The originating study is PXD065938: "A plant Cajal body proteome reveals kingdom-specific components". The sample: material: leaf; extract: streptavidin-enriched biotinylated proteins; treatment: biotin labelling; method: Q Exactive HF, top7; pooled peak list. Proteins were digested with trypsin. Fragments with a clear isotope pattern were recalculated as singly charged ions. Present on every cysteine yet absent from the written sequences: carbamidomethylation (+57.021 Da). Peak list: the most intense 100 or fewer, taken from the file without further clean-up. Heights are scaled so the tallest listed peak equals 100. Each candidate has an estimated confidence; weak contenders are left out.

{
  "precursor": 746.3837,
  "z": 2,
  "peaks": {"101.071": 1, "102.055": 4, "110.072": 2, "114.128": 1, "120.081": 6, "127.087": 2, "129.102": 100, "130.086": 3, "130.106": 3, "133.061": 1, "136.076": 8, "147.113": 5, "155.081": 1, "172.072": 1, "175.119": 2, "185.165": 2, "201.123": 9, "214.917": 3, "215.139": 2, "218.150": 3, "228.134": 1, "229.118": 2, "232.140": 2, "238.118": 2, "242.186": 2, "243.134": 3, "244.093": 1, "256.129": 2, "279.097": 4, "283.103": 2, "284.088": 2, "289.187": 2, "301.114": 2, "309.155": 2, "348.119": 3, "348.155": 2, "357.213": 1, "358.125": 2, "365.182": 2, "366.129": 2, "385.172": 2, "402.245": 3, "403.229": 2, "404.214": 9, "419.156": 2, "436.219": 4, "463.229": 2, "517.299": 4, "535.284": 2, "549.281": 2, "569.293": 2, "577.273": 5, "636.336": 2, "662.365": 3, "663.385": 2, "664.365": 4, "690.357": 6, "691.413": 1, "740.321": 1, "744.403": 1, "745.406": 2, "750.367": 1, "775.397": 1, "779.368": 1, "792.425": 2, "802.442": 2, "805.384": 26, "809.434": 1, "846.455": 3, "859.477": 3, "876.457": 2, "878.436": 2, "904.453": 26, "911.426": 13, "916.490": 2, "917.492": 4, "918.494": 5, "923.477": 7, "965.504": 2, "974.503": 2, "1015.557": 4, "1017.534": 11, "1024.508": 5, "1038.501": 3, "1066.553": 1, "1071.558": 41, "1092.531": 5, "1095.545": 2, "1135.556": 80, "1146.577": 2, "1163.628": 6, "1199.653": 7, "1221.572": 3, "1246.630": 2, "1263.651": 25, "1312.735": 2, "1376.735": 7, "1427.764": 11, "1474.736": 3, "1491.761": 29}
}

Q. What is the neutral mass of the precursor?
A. The calculation (m/z − 1.00728) × 2 returns 1490.753 Da.

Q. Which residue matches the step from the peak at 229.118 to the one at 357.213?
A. Between the peaks lies a gap of 128.095, matching lysine (K), for which the residue mass is 128.095.

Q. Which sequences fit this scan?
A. DIKPDNFLM[Oxidation]GLGR
Assignment confidence: 99%

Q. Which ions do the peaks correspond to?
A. {"175.119": "y1", "232.140": "y2", "402.245": "y4", "549.281": "y5", "662.365": "y6", "809.434": "y7", "923.477": "y8", "1038.501": "y9", "1135.556": "y10", "1263.651": "y11", "1376.735": "y12", "229.118": "b2", "357.213": "b3", "569.293": "b5", "859.477": "y8-CH4SO", "974.503": "y9-CH4SO", "1071.558": "y10-CH4SO", "1199.653": "y11-CH4SO", "1246.630": "y11-NH3", "1312.735": "y12-CH4SO", "201.123": "a2", "1491.761": "parent", "228.134": "int GLG", "120.081": "imm F"}

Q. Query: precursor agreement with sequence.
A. With a calculated m/z of 746.3849, the error comes to -1.5 ppm.